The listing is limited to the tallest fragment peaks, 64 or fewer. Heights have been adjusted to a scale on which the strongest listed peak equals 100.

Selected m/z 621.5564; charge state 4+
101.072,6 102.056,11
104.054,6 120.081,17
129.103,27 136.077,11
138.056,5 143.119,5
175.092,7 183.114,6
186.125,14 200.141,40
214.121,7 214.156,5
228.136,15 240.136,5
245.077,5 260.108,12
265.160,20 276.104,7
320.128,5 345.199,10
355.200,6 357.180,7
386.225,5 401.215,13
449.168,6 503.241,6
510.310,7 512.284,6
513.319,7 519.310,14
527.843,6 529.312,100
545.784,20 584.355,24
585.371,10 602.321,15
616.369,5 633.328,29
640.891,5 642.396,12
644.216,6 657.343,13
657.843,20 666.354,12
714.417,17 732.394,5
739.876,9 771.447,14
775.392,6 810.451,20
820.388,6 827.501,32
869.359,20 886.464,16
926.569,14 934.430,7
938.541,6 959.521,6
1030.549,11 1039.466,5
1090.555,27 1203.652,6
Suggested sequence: NLEKDGYNAM(ox)QIGFDEIPERK (prob. 99%)
Modifications: oxidation on M10 | Molecular formula: C107H167N29O37S | Calculated mass: 2482.1798 Da | Share of listed intensity explained: 58% | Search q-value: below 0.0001 | Source protein: Large ribosomal subunit protein uL3 (rplC, A0A4P6HMJ8) | Location: 42-62 | Residues whose order the peaks leave open: N1-L2, K4-Y7, G13-F14, P18-K21
Peak identities: 529.312 -> y4 | 265.160 -> y4++ | 642.396 -> y5 +I | 771.447 -> y6 +E | 386.225 -> y6++ | 886.464 -> y7 +D | 1090.555 -> y9 +GF | 545.784 -> y9++ | 1203.652 -> y10 +I | 602.321 -> y10++ | 666.354 -> y11++ +Q | 739.876 -> y12++ +M(ox) | 775.392 -> y13++ +A | 228.136 -> b2 +NL | 357.180 -> b3 +E | 820.388 -> b7 | 934.430 -> b8 +N | 503.241 -> b9++ +A | 129.103 -> y1-H2O | 512.284 -> y4-NH3 | 657.343 -> y11-H2O++ | 657.843 -> y11-NH3++ | 200.141 -> a2 | 245.077 -> DE internal | 276.104 -> M(ox)Q internal | 320.128 -> GFD internal | 449.168 -> GFDE internal | 101.072 -> Imm-Q | 102.056 -> Imm-E | 104.054 -> Imm-M | 120.081 -> Imm-F | 136.077 -> Imm-Y
Further peaks fit a co-eluting peptide: RASVVAPEKVIESPLLR/3 at m/z 622.04, with 513.319 -> b5 | 584.355 -> b6 | 585.371 -> y5 | 714.417 -> y6 | 810.451 -> b8 | 827.501 -> y7 | 926.569 -> y8 | 938.541 -> b9

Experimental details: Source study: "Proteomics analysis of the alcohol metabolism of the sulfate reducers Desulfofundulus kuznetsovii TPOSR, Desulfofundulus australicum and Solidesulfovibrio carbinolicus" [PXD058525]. Sample details: material: cells; genotype: wild type; treatment: electron donor: ethanol; dose: 20 mM; medium: sulfate basal medium with cobalt and vitamin B12; time: mid-exponential phase. The proteins underwent trypsin digestion. Fragmentation: HCD; instrument: Orbitrap Exploris 480.